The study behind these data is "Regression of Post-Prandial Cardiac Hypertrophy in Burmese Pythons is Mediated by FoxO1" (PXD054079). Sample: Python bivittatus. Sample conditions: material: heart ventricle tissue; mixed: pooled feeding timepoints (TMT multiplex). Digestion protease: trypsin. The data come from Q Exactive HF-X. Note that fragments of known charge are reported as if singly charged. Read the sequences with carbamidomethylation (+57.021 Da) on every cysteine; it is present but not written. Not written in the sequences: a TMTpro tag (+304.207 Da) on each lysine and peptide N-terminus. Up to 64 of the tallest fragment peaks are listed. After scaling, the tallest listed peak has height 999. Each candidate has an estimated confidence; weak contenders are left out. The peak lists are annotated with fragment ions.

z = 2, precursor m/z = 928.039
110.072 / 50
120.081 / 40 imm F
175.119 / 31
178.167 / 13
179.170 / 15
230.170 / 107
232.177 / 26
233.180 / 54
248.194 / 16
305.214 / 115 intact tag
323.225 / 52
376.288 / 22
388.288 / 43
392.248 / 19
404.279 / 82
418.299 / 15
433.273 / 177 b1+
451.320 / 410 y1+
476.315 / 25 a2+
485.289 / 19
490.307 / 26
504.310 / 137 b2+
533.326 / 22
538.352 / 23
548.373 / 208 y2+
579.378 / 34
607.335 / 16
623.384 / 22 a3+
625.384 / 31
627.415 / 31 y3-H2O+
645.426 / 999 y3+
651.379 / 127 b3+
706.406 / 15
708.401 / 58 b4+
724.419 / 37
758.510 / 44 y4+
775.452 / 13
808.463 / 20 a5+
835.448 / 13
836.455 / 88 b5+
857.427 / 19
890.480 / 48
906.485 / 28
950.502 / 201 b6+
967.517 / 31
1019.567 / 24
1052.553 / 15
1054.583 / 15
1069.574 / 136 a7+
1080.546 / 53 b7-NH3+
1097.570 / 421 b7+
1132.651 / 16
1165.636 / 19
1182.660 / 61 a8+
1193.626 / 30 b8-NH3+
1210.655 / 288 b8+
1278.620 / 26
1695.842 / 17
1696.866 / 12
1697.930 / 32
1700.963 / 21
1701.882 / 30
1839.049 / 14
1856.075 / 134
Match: QAFGQNFIPPK 99%
Mods: only the fixed ones
Intensity explained: 74%
Bond coverage: 10 of 10
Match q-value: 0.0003